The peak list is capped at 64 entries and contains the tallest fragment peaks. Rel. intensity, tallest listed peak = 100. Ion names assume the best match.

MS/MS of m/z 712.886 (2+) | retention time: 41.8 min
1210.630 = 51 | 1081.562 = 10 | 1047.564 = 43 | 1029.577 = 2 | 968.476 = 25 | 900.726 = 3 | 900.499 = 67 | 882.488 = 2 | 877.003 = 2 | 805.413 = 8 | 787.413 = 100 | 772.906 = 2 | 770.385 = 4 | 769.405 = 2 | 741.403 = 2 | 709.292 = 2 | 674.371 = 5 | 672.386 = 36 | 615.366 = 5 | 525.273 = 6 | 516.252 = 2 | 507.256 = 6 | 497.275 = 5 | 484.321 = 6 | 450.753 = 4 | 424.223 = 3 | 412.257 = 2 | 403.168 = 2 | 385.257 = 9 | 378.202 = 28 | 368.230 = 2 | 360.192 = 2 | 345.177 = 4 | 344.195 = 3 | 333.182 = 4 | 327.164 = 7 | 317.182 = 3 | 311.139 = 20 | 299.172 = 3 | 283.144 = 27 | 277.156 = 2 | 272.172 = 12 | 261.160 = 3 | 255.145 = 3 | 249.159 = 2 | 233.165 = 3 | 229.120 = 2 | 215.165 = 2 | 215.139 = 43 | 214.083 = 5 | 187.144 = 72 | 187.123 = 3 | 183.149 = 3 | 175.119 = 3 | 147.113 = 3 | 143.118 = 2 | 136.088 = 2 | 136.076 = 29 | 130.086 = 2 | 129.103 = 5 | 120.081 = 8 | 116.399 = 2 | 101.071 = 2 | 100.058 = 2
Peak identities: 175.119 y1, 272.172 y2, 385.257 y3, 484.321 y4, 615.366 y5, 672.386 y6, 787.413 y7, 900.499 y8, 450.753 y8 2+, 1047.564 y9, 1210.630 y10, 215.139 b2, 378.202 b3, 525.273 b4, 255.145 y2-NH3, 368.230 y3-NH3, 770.385 y7-NH3, 360.192 b3-H2O, 507.256 b4-H2O, 187.144 a2, 497.275 a4, 229.120 internal-LN(deam), 233.165 internal-FL-CO, 249.159 internal-IY-CO, 261.160 internal-FL, 277.156 internal-IY, 283.144 internal-YF-CO, 311.139 internal-YF, 403.168 internal-N(deam)GMV, 424.223 internal-IYF, 120.081 Imm-F, 136.076 Imm-Y
Peptide call: TIYFLN(deam)GMVLPR
Estimated confidence: 0.99
Modified residues: deamidation on N6
Calculated mass: 1423.7534 Da
Matched intensity: 83%
Backbone bonds with an ion: 10 of 11
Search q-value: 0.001
Source protein: NLP/P60 protein (Celly_1309, F0RH96)
Taxon: Cellulophaga lytica
Neutral mass: 1423.757 Da
Residues the ladder does not order: T1-I2

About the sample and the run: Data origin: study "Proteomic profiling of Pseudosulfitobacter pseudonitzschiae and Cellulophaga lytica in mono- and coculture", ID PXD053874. The study's record names Cellulophaga lytica and Pseudosulfitobacter pseudonitzschiae. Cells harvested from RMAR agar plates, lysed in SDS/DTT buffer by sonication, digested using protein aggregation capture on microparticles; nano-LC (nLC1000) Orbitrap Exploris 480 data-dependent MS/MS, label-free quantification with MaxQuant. Sample conditions: material: cells from agar colonies; medium: RMAR agar (1.2% agar). Proteolytic enzyme: trypsin. Data were collected with HCD fragmentation on Orbitrap Exploris 480.